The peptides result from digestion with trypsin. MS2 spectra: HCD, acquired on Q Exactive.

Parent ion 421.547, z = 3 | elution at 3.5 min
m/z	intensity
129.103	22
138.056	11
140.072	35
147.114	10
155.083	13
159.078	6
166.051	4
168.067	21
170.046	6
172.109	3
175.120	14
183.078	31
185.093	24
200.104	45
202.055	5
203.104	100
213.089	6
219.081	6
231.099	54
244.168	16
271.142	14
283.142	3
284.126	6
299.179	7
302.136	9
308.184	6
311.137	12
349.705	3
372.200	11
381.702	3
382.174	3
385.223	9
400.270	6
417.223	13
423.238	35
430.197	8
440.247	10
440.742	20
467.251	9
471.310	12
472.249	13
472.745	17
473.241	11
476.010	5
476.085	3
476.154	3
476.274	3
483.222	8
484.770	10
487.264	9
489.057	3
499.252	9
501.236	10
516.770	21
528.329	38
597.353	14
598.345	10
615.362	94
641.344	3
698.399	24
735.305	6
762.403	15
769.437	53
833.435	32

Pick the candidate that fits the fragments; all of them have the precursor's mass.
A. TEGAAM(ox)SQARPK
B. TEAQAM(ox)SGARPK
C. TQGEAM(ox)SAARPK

Select B (TEAQAM(ox)SGARPK). Matches among the b and y ions: 9 for A, 17 for B and 4 for C.

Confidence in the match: secure, 99%
Assignments: y1-H2O (129.103) | y1 (147.114) | internal-AQ-CO (172.109) | internal-AQ (200.104) | a2 (203.104) | b2-H2O (213.089) | internal-AM(ox) (219.081) | b2 (231.099) | y2 (244.168) | internal-AQA (271.142) | b3-H2O (284.126) | y6-H2O(2+) (299.179) | b3 (302.136) | y6(2+) (308.184) | y7-CH4SO(2+) (349.705) | internal-SGAR (372.200) | y7(2+) (381.702) | y8-CH4SO(2+) (385.223) | y3 (400.270) | y8(2+) (417.223) | b4 (430.197) | y4 (471.310) | y9-H2O(2+) (472.249) | y9-NH3(2+) (472.745) | a5 (473.241) | b5-H2O (483.222) | y10-CH4SO(2+) (484.770) | b5 (501.236) | y10(2+) (516.770) | y5 (528.329) | y6-H2O (597.353) | y6 (615.362) | y7-CH4SO (698.399) | b7 (735.305) | y7 (762.403) | y8-CH4SO (769.437) | y8 (833.435)